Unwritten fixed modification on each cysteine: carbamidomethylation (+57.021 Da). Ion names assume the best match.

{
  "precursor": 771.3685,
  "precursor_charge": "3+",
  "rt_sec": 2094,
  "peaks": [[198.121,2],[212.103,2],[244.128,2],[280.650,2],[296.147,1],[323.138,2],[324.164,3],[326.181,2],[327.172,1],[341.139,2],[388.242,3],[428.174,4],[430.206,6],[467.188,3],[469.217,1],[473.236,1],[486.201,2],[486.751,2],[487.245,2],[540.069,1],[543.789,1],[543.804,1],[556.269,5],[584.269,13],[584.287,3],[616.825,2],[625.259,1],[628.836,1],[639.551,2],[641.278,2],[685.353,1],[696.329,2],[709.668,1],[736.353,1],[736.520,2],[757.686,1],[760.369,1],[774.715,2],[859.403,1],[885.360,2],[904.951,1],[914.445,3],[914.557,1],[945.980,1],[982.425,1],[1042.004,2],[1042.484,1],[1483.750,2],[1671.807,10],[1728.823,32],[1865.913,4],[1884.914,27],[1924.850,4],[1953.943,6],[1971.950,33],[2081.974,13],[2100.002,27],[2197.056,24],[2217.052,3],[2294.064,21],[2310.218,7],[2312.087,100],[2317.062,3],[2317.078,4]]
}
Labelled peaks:
- y3 +GRR, 388.242
- y5^2 +GD, 280.650
- y6^2 +S, 324.164
- y8 +PD, 859.403
- y8^2, 430.206
- y9^2 +L, 486.751
- y11^2 +FL, 616.825
- y12^2 +H, 685.353
- y13 +N, 1483.750
- y15 +GM, 1671.807
- y16 +G, 1728.823
- y17^2 +V, 914.445
- y18 +G, 1884.914
- y19 +S, 1971.950
- y20 +Q, 2100.002
- y21 +P, 2197.056
- b4, 428.174
- b6 +GV, 584.269
- b19, 1924.850
- y19-H2O, 1953.943
- y20-H2O, 2081.974
- y20-NH3^2, 1042.004
- b3-H2O, 323.138
- b5-H2O, 467.188
- b20-H2O^2, 982.425
- a6, 556.269
- parent, 2312.087
- internal SGV, 244.128
Peptide call: DPQSGVGGMNHFLLPDSGDGRR
Confidence: very strong
PTMs: none; Formula: C96H150N32O33S; Theoretical neutral mass: 2311.0764 Da; Bonds covered: 15 of 21; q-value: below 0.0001; Organism: Caulobacter vibrioides; Measured neutral mass: 2311.084 Da; Order not fixed by the main ion series: G8-M9, F12-L13, P15-D16, G18-D19, G20-R22

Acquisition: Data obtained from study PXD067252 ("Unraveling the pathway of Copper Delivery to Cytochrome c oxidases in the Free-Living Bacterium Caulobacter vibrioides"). Sample species: Caulobacter vibrioides NA1000. Experimental condition: strain: NA1000; material: whole cells. Protein digestion was performed with trypsin. For these measurements the instrument was timsTOF Pro.